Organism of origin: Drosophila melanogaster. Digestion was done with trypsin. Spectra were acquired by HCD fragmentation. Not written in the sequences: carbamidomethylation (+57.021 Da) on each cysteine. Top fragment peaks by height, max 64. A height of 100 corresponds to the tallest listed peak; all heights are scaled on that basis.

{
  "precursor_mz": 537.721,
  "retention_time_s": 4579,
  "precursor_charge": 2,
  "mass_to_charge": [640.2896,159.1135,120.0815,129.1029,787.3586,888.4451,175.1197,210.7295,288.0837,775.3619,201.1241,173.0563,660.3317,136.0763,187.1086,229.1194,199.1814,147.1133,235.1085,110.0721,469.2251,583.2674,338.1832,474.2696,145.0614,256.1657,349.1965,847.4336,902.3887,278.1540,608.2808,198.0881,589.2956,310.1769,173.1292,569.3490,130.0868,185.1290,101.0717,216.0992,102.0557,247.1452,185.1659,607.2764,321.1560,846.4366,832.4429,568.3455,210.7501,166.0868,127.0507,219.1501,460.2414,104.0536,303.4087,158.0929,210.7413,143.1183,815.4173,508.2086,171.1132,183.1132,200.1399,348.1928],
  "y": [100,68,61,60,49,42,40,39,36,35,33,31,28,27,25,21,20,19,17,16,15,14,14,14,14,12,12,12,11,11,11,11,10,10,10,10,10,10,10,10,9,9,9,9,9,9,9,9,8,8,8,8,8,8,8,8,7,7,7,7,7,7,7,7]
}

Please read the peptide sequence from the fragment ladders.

Since the precursor at m/z 537.721 has charge 2+, its neutral mass is 1073.427 Da.

We read the y series from the C-terminus, starting from water plus a proton (19.018):
y1 175.1197: +156.1019 = R
y2 338.1832: +163.0635 = Y
y3 469.2251: +131.0419 = M
y4 583.2674: +114.0423 = N
y5 640.2896: +57.0222 = G
y6 787.3586: +147.0690 = F
y7 902.3887: +115.0301 = D
Subtract the last y ion from the whole peptide (MH+): 172.05 = a gap that could be D + G

The b ions, taken from the N-terminus, build up from a proton (1.007):
b2 173.0563: +172.0490 = a gap that could be D + G
b3 288.0837: +115.0274 = D

Reading, N- to C-terminus: <172.0490>DFGNMYR (unresolved stretches are given as masses).

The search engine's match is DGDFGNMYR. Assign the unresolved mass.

- DG: calculated 172.048, observed 172.0490
Calculated mass 1073.424 Da; observed 1073.427 Da.

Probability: 0.99
Identified fragments: 640.2896 [y5+], 120.0815 [imm F], 787.3586 [y6+], 175.1197 [y1+], 288.0837 [b3+], 173.0563 [b2+], 136.0763 [imm Y], 469.2251 [y3+], 583.2674 [y4+], 338.1832 [y2+], 145.0614 [a2+], 902.3887 [y7+], 321.1560 [y2-NH3+], 104.0536 [imm M], 158.0929 [y1-NH3+]